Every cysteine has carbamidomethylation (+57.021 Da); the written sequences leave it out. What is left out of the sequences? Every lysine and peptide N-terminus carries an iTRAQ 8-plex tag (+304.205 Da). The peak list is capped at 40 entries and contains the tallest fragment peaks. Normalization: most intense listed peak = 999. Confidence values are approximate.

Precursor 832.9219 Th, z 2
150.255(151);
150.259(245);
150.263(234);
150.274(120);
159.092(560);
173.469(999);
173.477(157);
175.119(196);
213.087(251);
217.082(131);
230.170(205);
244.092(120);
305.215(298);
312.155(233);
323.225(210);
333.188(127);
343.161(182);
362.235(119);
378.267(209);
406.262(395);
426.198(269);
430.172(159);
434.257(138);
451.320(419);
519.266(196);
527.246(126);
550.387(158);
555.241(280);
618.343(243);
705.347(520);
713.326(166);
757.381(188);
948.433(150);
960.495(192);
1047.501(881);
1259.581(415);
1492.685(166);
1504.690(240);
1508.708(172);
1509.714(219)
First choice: TPDVNEWWTGR
Confidence in the match: confident
Other candidates: none close
Formula: C68[13C]7H109N20[15N]O22; Calculated monoisotopic mass: 1663.8261 Da; Error: +1.9 ppm; Share of listed intensity explained: 53%; Source protein: Reduced viability upon starvation protein 167 (RVS167, P39743); Taxon: Saccharomyces cerevisiae
Fragment ions:
  175.119 y1
  333.188 y3
  519.266 y4
  705.347 y5
  948.433 y7
  1047.501 y8
  1259.581 y10
  406.262 b1
  618.343 b3
  960.495 b6
  378.267 a1
  312.155 internal PDV
  343.161 internal VNE
  426.198 internal PDVN
  430.172 internal NEW
  555.241 internal PDVNE
  159.092 immonium W
  305.215 intact tag

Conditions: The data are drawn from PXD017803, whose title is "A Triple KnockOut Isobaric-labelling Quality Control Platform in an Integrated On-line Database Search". Sample source (organism): Saccharomyces cerevisiae. The sample was digested using trypsin. Fragmented using HCD.